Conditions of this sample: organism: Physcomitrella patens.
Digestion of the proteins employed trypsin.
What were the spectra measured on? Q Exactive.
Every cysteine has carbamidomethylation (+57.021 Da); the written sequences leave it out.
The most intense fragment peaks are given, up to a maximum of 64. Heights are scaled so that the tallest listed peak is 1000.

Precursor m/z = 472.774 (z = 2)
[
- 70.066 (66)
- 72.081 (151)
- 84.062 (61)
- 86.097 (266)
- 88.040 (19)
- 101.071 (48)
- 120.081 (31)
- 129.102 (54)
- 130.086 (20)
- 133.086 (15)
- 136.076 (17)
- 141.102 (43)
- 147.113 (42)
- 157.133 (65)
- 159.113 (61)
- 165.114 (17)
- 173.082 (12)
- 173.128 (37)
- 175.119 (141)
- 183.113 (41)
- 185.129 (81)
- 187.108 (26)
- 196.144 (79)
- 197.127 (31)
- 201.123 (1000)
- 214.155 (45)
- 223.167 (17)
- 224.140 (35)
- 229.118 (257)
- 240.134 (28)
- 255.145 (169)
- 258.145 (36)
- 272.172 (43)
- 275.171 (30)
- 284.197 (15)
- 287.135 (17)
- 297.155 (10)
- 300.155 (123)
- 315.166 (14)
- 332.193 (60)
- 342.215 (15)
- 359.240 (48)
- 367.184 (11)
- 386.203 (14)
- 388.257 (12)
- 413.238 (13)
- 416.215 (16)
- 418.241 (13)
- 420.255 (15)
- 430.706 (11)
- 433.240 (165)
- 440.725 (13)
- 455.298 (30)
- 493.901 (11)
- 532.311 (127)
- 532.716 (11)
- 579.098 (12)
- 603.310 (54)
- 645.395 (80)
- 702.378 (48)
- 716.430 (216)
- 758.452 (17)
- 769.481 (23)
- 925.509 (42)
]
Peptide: DIALVTGQK
Chance of being right: 99%
Monoisotopic mass: 943.5338 Da
Intensity explained: 67%
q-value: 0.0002
Peak identities:
147.11 y1
275.17 y2
332.19 y3
433.24 y4
532.31 y5
645.40 y6
716.43 y7
229.12 b2
300.16 b3
413.24 b4
129.10 y1-18
130.09 y1-17
258.15 y2-17
315.17 y3-17
416.22 y4-17
88.04 a1
201.12 a2
157.13 int(IA-28)
185.13 int(IA)
284.20 int(ALV)
287.14 int(TGQ)
386.20 int(VTGQ)
72.08 V immonium
86.10 L/I immonium
101.07 Q immonium